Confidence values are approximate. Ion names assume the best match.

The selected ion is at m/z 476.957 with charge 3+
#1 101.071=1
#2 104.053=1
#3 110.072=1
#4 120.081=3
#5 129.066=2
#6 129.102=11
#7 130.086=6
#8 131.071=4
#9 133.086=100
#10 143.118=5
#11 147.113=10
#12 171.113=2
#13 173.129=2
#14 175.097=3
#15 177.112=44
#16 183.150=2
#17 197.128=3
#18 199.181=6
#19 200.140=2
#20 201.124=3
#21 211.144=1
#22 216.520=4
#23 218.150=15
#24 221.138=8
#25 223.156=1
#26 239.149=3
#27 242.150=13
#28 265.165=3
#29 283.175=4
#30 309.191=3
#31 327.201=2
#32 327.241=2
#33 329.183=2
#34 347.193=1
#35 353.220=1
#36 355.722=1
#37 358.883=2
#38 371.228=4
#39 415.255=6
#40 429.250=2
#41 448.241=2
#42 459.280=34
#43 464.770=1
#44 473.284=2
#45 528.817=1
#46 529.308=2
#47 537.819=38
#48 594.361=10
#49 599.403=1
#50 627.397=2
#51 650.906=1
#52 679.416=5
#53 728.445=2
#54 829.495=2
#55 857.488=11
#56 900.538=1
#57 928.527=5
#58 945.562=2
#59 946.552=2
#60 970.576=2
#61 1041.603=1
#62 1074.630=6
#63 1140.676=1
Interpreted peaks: a2 (101.071) | imm(F) (120.081) | b2 (129.066) | y1-H2O (129.102) | y1-NH3 (130.086) | y1 (147.113) | y2-H2O (200.140) | y2-NH3 (201.124) | y2 (218.150) | b3 (242.150) | y3-H2O (329.183) | y3 (347.193) | y4 (448.241) | y9-H2O(2+) (528.817) | y9-NH3(2+) (529.308) | y9(2+) (537.819) | y10(2+) (594.361) | int. PIRFI (627.397) | y11(2+) (650.906) | y12(2+) (679.416) | int. PIRFIT (728.445) | y9 (1074.630)
Best match: AGLIPIRFITEAK - very high, 99%
Modifications: none
Molecular formula: C67H113N17O17
Monoisotopic mass: 1427.8500 Da
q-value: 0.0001
From protein: S1 RNA-binding domain-containing protein 1 (Srbd1, Q497V5)
Residues: 930-942
Protein's organism: Mus musculus
Neutral mass: 1427.849 Da
Residues whose order the peaks leave open: P5-I9

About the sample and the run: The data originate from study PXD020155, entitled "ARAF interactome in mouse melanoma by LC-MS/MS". The sample is from Mus musculus. Recorded for this sample: strain: NRAS-mutated mouse melanoma cells; material: cultured melanoma cells; medium: HAM F-12 with 10% fetal bovine serum; extract: anti-ARAF immunoprecipitation, on-bead tryptic digest. Enzyme used for proteolysis: trypsin. The peptide ions were fragmented by HCD; the mass spectrometer was Q Exactive HF-X.